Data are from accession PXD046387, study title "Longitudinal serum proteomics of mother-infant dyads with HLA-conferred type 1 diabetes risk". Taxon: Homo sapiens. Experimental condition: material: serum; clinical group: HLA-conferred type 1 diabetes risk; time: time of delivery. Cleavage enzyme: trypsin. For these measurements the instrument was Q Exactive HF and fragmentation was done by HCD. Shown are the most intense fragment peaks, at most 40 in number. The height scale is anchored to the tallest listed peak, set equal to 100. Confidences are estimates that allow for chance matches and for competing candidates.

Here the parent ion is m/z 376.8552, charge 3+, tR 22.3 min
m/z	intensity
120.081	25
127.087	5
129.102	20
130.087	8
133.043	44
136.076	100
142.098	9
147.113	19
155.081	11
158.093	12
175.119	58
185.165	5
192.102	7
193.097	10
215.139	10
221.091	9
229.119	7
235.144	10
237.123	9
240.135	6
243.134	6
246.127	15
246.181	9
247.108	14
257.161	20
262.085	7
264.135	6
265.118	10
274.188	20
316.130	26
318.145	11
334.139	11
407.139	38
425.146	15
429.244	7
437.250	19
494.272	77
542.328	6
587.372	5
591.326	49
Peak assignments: 175.119 is y1 | 274.188 is y2 | 437.250 is y3 | 494.272 is y4 | 591.326 is y5 | 265.118 is b2 | 425.146 is b3 | 158.093 is y1-NH3 | 257.161 is y2-NH3 | 247.108 is b2-H2O | 407.139 is b3-H2O | 237.123 is a2 | 127.087 is int. PG-CO | 155.081 is int. PG | 193.097 is int. GY-CO | 221.091 is int. GY | 262.085 is int. TC(cam) | 318.145 is int. PGY | 133.043 is immonium C(cam) | 136.076 is immonium Y
Candidate: YTC(cam)LPGYVR, 99%
Calculated monoisotopic mass: 1127.5434 Da | Precursor mass error: +0.4 ppm | Bond coverage: 7 of 8 | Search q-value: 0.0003 | Source protein: C4b-binding protein alpha chain (C4BPA, P04003) | Residues: 79-87 | Taxon: Homo sapiens